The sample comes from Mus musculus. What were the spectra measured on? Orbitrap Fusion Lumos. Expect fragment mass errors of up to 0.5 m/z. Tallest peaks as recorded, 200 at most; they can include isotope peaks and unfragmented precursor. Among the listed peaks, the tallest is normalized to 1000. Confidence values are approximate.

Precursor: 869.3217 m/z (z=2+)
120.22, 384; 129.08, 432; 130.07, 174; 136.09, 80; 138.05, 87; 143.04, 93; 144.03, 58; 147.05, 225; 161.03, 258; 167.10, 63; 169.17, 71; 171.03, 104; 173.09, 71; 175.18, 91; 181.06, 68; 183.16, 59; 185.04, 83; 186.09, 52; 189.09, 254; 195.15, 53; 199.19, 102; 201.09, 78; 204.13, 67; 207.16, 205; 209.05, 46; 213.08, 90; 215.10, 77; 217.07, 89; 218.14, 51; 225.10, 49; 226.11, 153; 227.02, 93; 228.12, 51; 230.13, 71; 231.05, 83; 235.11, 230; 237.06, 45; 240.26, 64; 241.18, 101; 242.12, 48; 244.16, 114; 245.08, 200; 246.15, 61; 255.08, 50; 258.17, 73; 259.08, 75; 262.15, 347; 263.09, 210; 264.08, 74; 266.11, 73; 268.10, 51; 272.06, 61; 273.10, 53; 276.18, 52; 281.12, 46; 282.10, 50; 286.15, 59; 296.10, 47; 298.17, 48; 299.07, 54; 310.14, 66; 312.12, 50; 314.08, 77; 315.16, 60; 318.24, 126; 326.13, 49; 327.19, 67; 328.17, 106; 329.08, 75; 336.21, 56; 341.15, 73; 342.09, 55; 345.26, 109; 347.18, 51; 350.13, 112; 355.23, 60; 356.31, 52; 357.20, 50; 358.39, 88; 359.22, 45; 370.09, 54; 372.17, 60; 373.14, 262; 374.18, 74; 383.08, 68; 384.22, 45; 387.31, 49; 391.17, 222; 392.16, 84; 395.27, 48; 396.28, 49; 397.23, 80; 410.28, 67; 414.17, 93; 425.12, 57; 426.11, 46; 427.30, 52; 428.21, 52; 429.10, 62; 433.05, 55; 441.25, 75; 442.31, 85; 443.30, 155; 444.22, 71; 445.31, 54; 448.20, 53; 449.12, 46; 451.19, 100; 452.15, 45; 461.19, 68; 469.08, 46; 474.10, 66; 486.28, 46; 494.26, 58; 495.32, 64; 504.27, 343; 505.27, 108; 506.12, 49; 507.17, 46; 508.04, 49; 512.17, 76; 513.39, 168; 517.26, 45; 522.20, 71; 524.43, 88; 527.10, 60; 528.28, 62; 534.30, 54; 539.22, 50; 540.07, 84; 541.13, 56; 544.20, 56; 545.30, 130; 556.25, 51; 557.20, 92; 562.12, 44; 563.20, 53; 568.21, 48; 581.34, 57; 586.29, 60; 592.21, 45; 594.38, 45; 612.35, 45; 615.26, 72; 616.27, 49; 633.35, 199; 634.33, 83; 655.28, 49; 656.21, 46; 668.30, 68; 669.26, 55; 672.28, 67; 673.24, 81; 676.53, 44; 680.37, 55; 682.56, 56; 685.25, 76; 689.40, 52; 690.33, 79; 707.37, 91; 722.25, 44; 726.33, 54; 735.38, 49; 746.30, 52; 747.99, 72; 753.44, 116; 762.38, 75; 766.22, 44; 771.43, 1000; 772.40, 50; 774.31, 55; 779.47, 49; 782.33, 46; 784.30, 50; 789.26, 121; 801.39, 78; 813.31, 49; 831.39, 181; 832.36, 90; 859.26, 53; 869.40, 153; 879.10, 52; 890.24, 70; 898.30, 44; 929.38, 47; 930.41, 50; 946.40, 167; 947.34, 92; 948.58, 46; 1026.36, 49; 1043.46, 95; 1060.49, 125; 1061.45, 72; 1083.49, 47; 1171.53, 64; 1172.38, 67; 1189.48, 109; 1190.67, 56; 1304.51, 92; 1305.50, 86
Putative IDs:
1. TSFDENDS[+79.9663]EELEDK (confident)
Modifications: phosphorylation on S8 | Molecular formula: C67H101N16O36P | Calculated monoisotopic mass: 1736.6302 Da | Share of listed intensity explained: 30% | Organism: Mus musculus
Ion assignments: 147.05 -> y1; 262.15 -> y2; 391.17 -> y3; 504.27 -> y4; 633.35 -> y5; 762.38 -> y6; 929.38 -> y7; 189.09 -> b2; 336.21 -> b3; 451.19 -> b4; 129.08 -> y1-H2O; 244.16 -> y2-H2O; 245.08 -> y2-NH3; 373.14 -> y3-H2O; 486.28 -> y4-H2O; 615.26 -> y5-H2O; 831.39 -> y7-H3PO4; 946.40 -> y8-H3PO4; 1026.36 -> y8-H2O; 1060.49 -> y9-H3PO4; 1189.48 -> y10-H3PO4; 1304.51 -> y11-H3PO4; 171.03 -> b2-H2O; 318.24 -> b3-H2O; 161.03 -> a2; 120.22 -> immonium F; 392.16 -> y3 iso1; 505.27 -> y4 iso1; 634.33 -> y5 iso1; 832.36 -> y7-H3PO4 iso1; 947.34 -> y8-H3PO4 iso1; 1061.45 -> y9-H3PO4 iso1; 1190.67 -> y10-H3PO4 iso1; 1305.50 -> y11-H3PO4 iso1